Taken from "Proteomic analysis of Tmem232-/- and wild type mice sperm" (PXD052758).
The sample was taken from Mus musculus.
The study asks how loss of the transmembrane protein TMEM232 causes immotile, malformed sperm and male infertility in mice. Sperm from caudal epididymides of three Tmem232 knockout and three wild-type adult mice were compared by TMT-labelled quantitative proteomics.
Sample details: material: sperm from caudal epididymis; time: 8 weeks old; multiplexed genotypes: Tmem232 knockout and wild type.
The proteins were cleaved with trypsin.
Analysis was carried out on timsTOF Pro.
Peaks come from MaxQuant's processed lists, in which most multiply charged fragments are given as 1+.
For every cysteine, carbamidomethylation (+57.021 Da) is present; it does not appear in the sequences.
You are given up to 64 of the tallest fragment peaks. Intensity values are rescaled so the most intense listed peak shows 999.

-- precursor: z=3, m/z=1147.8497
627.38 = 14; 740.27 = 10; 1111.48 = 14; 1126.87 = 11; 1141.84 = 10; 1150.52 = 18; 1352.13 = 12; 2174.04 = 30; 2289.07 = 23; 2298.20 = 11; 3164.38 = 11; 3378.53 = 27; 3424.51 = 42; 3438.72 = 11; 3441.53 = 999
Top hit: M[Oxidation]EWNYDAQVN[Deamidated]AQQWADKCTFSHSPIELR
Probability: 45%
Measured neutral mass: 3440.527 Da
Peak identities:
y5	627.38
y18	2174.04
y19	2289.07
b5	740.27
precursor-H2O+++	1141.84
precursor	3441.53